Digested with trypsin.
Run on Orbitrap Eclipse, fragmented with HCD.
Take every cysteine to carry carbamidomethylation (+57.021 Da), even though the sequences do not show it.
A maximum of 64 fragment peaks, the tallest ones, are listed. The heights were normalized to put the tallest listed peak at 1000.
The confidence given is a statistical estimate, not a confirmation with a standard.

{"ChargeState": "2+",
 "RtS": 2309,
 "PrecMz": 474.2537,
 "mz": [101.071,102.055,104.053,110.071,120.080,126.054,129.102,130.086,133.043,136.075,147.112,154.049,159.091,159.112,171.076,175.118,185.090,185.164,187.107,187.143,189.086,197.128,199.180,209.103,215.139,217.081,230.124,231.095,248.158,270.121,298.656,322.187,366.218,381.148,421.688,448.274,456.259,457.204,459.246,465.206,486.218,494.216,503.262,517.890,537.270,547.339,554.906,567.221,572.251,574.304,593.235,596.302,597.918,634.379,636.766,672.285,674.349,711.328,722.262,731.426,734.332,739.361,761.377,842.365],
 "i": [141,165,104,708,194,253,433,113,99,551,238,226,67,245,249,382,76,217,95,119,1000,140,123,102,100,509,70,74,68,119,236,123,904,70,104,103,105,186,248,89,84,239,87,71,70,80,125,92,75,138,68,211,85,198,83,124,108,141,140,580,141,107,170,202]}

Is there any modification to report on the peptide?
Modifications to report: none.

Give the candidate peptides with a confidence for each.
SEPSVSITK
ID confidence: very high, 99%

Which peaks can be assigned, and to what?
  189.086 a2
  366.218 y7^2
  731.426 y7
  217.081 b2
  129.102 y1-H2O
  147.112 y1
  634.379 y6
  102.055 imm(E)
  130.086 y1-NH3
  448.274 y4
  547.339 y5
  248.158 y2
Apparently also in the isolation window: SEEAHAEDSVMDHHFR (4+, m/z 474.95): y1 175.118, y2 322.187, y3 459.246, y4 596.302, y5 711.328, y6 842.365